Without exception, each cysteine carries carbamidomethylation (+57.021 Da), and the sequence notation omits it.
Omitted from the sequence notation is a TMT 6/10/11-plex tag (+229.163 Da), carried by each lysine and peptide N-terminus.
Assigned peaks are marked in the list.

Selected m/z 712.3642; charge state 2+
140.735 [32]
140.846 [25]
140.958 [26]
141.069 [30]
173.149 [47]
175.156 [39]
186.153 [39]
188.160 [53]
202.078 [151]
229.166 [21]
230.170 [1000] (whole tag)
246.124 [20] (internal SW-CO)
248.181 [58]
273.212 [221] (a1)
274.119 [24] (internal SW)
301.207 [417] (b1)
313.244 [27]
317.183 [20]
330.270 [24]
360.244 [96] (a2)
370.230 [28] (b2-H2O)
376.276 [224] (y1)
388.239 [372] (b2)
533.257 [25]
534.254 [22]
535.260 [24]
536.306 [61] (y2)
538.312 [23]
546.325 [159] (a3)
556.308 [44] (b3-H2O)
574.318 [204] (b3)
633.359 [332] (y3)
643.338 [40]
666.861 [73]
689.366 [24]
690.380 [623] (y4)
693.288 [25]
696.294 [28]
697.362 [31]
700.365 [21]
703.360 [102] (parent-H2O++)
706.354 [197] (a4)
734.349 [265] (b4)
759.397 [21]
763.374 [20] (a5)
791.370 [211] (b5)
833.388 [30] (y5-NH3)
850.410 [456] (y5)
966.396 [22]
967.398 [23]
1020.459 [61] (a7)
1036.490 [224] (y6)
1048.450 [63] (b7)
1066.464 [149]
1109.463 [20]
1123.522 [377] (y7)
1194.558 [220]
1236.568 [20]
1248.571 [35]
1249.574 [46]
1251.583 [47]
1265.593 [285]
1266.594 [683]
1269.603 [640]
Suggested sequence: ASWCGPCK
Certainty: 0.99
PTMs: only the fixed ones
Calculated monoisotopic mass: 1422.7154 Da
Mass error: -1.1 ppm
Backbone bonds with an ion: 7 of 7
Observed mass: 1422.714 Da
Peptide ends: one end was not made by the enzyme

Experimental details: Organism(s): Chryseobacterium sp. P567. Sample details: strain: WX1; material: cells; time: 24 h; medium: doxycycline degradation medium. Protein cleavage by trypsin. The peptide ions were fragmented by HCD; the mass spectrometer was Orbitrap Exploris 480.